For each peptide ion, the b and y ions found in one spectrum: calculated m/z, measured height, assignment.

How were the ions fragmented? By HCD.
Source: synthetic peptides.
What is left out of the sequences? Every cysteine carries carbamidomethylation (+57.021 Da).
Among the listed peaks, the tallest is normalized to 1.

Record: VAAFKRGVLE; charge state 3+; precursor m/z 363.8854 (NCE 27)
• 148.060 0.190 y1
• 171.113 0.100 b2
• 242.150 0.010 b3
• 261.145 0.090 y2
• 351.219 0.100 y6^2
• 365.722 0.030 b7^2
• 424.753 0.170 y7^2
• 460.272 0.460 y8^2
• 495.790 1.000 y9^2
• 573.336 0.050 y5
• 701.430 0.210 y6
• 730.436 0.080 b7
• 848.499 0.130 y7

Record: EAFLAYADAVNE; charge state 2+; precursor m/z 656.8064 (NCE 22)
• 148.060 0.330 y1
• 201.087 0.090 b2
• 262.103 1.000 y2
• 348.155 0.220 b3
• 361.172 0.060 y3
• 432.209 0.040 y4
• 461.239 0.140 b4
• 532.277 0.230 b5
• 547.236 0.080 y5
• 618.273 0.160 y6
• 695.340 0.230 b6
• 766.377 0.110 b7
• 781.336 0.200 y7
• 852.373 0.120 y8
• 881.404 0.130 b8
• 952.441 0.390 b9
• 1051.510 0.270 b10

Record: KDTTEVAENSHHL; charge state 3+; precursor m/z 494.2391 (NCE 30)
• 132.102 0.047 y1
• 173.092 0.062 b3^2
• 244.129 0.078 b2
• 247.130 0.047 y4^2
• 269.161 0.266 y2
• 288.137 0.047 b5^2
• 304.151 0.172 y5^2
• 337.671 0.078 b6^2
• 345.177 0.031 b3
• 368.672 0.156 y6^2
• 373.190 0.062 b7^2
• 404.191 0.391 y7^2
• 406.220 0.172 y3
• 446.225 0.078 b4
• 453.725 0.094 y8^2
• 493.252 0.250 y4
• 518.246 0.031 y9^2
• 538.249 0.016 b10^2
• 568.770 0.047 y10^2
• 575.267 1.000 b5
• 607.295 0.594 y5
• 619.294 0.094 y11^2
• 674.336 0.703 b6
• 676.807 0.172 y12^2
• 736.337 0.531 y6
• 745.373 0.297 b7
• 807.374 0.500 y7
• 874.415 0.078 b8
• 906.443 0.062 y8
• 1035.485 0.016 y9

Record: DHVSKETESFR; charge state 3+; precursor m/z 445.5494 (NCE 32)
• 175.119 0.170 y1
• 253.093 1.000 b2
• 320.158 0.030 y5^2
• 322.187 0.110 y2
• 348.669 0.050 b6^2
• 352.162 0.320 b3
• 399.193 0.020 b7^2
• 409.219 0.590 y3
• 439.194 0.100 b4
• 448.727 0.120 y7^2
• 492.243 0.190 y8^2
• 538.262 0.460 y4
• 541.777 0.140 y9^2
• 567.289 0.030 b5
• 639.310 0.680 y5
• 768.352 0.390 y6
• 896.447 0.050 y7
• 983.479 0.050 y8

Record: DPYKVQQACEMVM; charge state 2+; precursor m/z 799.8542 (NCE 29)
• 150.058 0.200 y1
• 213.087 0.080 b2
• 249.127 0.420 y2
• 376.150 0.140 b3
• 380.167 0.060 y3
• 430.219 0.040 b7^2
• 465.738 0.120 b8^2
• 504.245 0.160 b4
• 509.210 0.020 y4
• 545.753 0.200 b9^2
• 603.314 0.210 b5
• 610.274 1.000 b10^2
• 669.240 0.020 y5
• 675.794 0.270 b11^2
• 725.329 0.060 b12^2
• 731.372 0.210 b6
• 742.341 0.010 y12^2
• 859.431 0.170 b7
• 868.336 0.020 y7
• 930.468 0.250 b8
• 1090.499 0.090 b9
• 1219.541 0.330 b10
• 1223.558 0.030 y10
• 1350.582 0.170 b11

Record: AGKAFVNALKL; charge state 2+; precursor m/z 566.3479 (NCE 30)
• 132.102 0.040 y1
• 257.161 0.310 b3
• 260.197 1.000 y2
• 328.198 0.650 b4
• 344.692 0.090 b7^2
• 373.281 0.110 y3
• 380.211 0.190 b8^2
• 444.318 0.100 y4
• 475.266 0.310 b5
• 500.801 0.070 b10^2
• 502.319 0.430 y9^2
• 530.829 0.350 y10^2
• 558.361 0.290 y5
• 574.335 0.300 b6
• 657.429 0.280 y6
• 688.378 0.170 b7
• 759.415 0.400 b8
• 804.498 0.670 y7
• 872.499 0.900 b9
• 875.535 0.820 y8

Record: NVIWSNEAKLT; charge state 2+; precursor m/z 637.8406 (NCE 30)
• 120.066 0.080 y1
• 214.119 1.000 b2
• 233.150 0.080 y2
• 327.203 0.420 b3
• 361.245 0.130 y3
• 432.282 0.080 y4
• 474.743 0.030 y8^2
• 513.282 0.060 b4
• 531.285 0.030 y9^2
• 561.324 0.030 y5
• 600.314 0.020 b5
• 675.367 0.100 y6
• 762.399 0.260 y7
• 843.400 0.020 b7
• 914.437 0.030 b8
• 948.479 0.430 y8
• 1042.532 0.010 b9
• 1061.563 0.310 y9
• 1155.616 0.020 b10

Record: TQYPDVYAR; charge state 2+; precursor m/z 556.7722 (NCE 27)
• 175.119 0.020 y1
• 230.114 0.920 b2
• 360.687 0.100 y6^2
• 393.177 0.170 b3
• 409.219 0.030 y3
• 442.219 0.140 y7^2
• 508.288 0.110 y4
• 623.315 0.050 y5
• 720.367 1.000 y6
• 883.431 0.780 y7